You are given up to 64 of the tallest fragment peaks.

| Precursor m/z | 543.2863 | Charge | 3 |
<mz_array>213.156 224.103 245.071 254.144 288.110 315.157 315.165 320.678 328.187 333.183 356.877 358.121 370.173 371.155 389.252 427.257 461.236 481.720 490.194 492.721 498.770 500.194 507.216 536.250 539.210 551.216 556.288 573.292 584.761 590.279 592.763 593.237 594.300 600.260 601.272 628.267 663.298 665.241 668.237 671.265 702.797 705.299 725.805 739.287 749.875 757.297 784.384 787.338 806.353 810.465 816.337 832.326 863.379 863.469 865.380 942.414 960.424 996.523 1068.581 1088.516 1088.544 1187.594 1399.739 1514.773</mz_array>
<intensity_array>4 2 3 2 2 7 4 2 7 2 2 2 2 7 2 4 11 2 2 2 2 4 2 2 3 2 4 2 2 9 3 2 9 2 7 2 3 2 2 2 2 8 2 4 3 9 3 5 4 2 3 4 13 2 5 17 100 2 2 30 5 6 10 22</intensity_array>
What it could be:
- IDLVVKPGTDEGAEGK, 0.98
Modified residues: none | Formula: C70H118N18O26 | Calculated monoisotopic mass: 1626.8465 Da | Error: -5.8 ppm | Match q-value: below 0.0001 | Residues whose order the peaks leave open: L3-V4, G12-A13, E14-K16
Peak labels:
m/z 960.42: y10
m/z 1088.52: y11
m/z 1514.77: y15
m/z 942.41: y10-H2O
m/z 863.38: y9
m/z 461.24: y5
m/z 1399.74: y14
m/z 590.28: y6
m/z 594.30: y12^2
m/z 705.30: y7
m/z 371.16: int. PGTD
m/z 328.19: int. DLV
m/z 1187.59: y12
m/z 315.17: y3-H2O
m/z 427.26: int. DLVV
m/z 806.35: y8
m/z 536.25: y11-NH3^2
m/z 333.18: y3

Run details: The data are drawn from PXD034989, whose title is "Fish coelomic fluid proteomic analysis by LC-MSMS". Proteolytic enzyme: trypsin. The peptides were measured on timsTOF Pro.